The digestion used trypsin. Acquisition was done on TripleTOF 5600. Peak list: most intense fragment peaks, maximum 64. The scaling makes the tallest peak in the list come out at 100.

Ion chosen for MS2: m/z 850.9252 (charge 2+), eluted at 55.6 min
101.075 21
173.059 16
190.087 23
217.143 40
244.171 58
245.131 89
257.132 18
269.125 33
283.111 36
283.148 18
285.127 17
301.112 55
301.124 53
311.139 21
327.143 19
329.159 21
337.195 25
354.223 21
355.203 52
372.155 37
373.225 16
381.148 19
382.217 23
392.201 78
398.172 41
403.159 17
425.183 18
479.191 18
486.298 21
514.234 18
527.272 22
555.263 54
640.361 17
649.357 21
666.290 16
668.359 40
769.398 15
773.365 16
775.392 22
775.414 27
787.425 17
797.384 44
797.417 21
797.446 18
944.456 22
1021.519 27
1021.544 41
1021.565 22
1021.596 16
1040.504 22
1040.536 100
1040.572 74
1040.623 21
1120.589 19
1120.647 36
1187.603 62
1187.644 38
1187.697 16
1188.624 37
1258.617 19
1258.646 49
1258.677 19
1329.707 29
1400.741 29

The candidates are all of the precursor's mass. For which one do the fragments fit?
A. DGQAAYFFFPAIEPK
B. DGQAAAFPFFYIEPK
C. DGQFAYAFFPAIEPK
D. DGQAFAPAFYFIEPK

Select B (DGQAAAFPFFYIEPK). Matched b and y ions by option: 8 for A, 12 for B, 5 for C and 7 for D.

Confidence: high
Peak annotations:
101.075: imm Q
173.059: b2
244.171: y2
257.132: GQA internal
283.111: b3-H2O
301.112: b3
355.203: y3-H2O
372.155: b4
373.225: y3
392.201: FPF internal
425.183: b5-H2O
486.298: y4
514.234: b6
555.263: PFFY internal
649.357: y5
668.359: PFFYI internal
797.384: PFFYIE internal
1040.536: y8
1187.603: y9
1188.624: y9 iso1
1258.646: y10
1329.707: y11
1400.741: y12